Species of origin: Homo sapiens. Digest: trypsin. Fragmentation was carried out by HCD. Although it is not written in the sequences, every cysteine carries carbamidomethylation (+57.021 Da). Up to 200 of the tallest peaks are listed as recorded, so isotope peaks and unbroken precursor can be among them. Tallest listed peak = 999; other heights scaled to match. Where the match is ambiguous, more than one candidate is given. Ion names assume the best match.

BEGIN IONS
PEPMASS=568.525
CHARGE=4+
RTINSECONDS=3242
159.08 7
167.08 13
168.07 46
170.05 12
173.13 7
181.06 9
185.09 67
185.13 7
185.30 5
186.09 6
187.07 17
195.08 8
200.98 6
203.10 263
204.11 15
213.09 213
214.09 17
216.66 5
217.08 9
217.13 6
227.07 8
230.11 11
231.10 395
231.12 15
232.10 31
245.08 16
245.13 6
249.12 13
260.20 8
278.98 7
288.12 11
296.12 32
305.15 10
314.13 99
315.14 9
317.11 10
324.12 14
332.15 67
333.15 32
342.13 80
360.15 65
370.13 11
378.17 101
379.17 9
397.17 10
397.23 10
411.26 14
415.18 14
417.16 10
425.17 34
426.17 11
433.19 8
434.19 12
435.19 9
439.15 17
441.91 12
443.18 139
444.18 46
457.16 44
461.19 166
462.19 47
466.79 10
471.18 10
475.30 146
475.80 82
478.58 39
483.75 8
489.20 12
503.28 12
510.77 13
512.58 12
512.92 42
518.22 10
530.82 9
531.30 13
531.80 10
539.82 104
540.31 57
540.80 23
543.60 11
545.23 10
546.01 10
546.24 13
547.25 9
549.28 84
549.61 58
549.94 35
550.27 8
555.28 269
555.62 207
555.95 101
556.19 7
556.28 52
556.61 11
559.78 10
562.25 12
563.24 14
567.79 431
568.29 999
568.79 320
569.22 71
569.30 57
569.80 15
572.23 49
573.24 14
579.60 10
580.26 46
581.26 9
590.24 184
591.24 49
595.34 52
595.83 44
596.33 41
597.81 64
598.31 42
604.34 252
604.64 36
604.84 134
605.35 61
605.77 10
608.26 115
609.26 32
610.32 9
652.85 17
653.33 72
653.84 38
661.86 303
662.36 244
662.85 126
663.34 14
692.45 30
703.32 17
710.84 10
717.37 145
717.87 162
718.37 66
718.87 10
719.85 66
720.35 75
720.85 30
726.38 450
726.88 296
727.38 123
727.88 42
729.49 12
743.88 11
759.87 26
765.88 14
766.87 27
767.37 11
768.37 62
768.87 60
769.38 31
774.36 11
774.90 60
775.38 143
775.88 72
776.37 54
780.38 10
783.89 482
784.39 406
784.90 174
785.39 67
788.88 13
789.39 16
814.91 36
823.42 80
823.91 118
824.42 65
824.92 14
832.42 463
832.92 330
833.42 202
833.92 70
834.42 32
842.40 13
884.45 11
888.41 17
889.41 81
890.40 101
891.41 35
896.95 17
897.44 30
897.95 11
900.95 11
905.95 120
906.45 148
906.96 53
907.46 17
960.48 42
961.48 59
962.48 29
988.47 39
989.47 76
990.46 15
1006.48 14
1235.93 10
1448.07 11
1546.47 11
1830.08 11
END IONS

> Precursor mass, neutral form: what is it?
The m/z less the proton mass (1.00728), all multiplied by 4, is 2270.071 Da.

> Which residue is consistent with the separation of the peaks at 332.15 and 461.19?
The gap amounts to 129.04; the matching residue is glutamate (E) at residue mass 129.04.

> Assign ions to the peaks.
260.20 (y2 +LK); 692.45 (y5 +LYR); 475.30 (y7^2 +TR); 539.82 (y8^2 +E); 604.34 (y9^2 +E); 661.86 (y10^2 +D); 726.38 (y11^2 +E); 783.89 (y12^2 +D); 832.42 (y13^2 +P); 555.28 (y13^3); 905.95 (y14^2 +F); 231.10 (b2 +TE); 332.15 (b3 +T); 461.19 (b4 +E); 608.26 (b5 +F); 466.79 (y7-NH3^2); 530.82 (y8-H2O^2); 595.34 (y9-H2O^2); 595.83 (y9-NH3^2); 652.85 (y10-H2O^2); 717.37 (y11-H2O^2); 717.87 (y11-NH3^2); 775.38 (y12-NH3^2); 823.42 (y13-H2O^2); 823.91 (y13-NH3^2); 896.95 (y14-H2O^2); 897.44 (y14-NH3^2); 961.48 (y15-H2O^2); 213.09 (b2-H2O); 314.13 (b3-H2O); 443.18 (b4-H2O); 590.24 (b5-H2O); 203.10 (a2); 433.19 (a4); 580.26 (a5); 217.08 (DE-CO internal); 217.13 (FP-CO internal); 227.07 (DE-H2O internal); 245.08 (DE internal); 245.13 (FP internal); 324.12 (PDE-H2O internal); 342.13 (PDE internal); 360.15 (FPD internal); 378.17 (TEF internal); 457.16 (PDED internal); 489.20 (EFPD internal); 204.11 (a2 M+1); 214.09 (b2-H2O M+1); 232.10 (b2 M+1); 315.14 (b3-H2O M+1); 333.15 (b3 M+1); 444.18 (b4-H2O M+1); 462.19 (b4 M+1); 475.80 (y7^2 M+1); 555.62 (y13^3 M+1); 555.95 (y13^3 M+2); 556.28 (y13^3 M+3); 581.26 (a5 M+1); 591.24 (b5-H2O M+1); 596.33 (y9-NH3^2 M+1); 604.84 (y9^2 M+1); 605.35 (y9^2 M+2); 609.26 (b5 M+1); 662.36 (y10^2 M+1); 726.88 (y11^2 M+1); 727.38 (y11^2 M+2); 727.88 (y11^2 M+3); 775.88 (y12-NH3^2 M+1); 784.39 (y12^2 M+1); 784.90 (y12^2 M+2); 785.39 (y12^2 M+3); 824.42 (y13-NH3^2 M+1); 824.92 (y13-NH3^2 M+2); 832.92 (y13^2 M+1); 833.42 (y13^2 M+2); 833.92 (y13^2 M+3); 906.45 (y14^2 M+1); 906.96 (y14^2 M+2); 907.46 (y14^2 M+3)

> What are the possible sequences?
TETEFPDEDEETRLYRLK
Probability correct: 0.99

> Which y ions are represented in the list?
y2, y5, y7, y8, y9, y10, y11, y12, y13 and y14.

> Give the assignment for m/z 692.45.
m/z 692.45 corresponds to y5, i.e. the last 5 residues (LYRLK), charge 1+.